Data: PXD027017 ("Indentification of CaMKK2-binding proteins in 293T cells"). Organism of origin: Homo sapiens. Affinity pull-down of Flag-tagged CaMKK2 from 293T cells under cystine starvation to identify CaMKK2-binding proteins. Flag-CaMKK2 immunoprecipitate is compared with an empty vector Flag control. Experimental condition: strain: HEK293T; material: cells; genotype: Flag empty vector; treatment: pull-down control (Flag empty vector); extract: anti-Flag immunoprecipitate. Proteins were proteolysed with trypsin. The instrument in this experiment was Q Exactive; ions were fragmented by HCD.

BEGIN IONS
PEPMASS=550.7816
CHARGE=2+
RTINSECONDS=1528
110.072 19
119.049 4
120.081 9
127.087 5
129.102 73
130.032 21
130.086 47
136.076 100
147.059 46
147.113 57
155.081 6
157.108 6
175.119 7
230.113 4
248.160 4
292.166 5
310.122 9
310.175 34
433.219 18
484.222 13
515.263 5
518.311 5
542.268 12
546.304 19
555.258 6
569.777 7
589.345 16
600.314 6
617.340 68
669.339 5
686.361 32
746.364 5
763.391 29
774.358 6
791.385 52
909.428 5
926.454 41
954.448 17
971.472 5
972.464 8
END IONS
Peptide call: RFEIAC(+71.04)YK (0.90)
PTMs: propionamide on C6; Molecular formula: C50H77N13O13S; Theoretical neutral mass: 1099.5485 Da; Error: +0.2 ppm; Intensity explained: 76%; Cleavages seen: 5 of 7; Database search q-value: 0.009; From protein: Ribosome maturation protein SBDS (SBDS, Q9Y3A5); Protein's organism: Homo sapiens; Neutral mass: 1099.549 Da; Residues whose order the peaks leave open: R1-E3
Peak assignments: imm(F) = 120.081, y1-H2O = 129.102, y1-NH3 = 130.086, imm(Y) = 136.076, y1 = 147.113, y2-H2O = 292.166, y2 = 310.175, b3 = 433.219, y3 = 484.222, a4 = 518.311, prec-NH3^2 = 542.268, b4 = 546.304, y4 = 555.258, a5 = 589.345, b5-NH3 = 600.314, b5 = 617.340, a6 = 763.391, b6-NH3 = 774.358, b6 = 791.385, a7 = 926.454, b7 = 954.448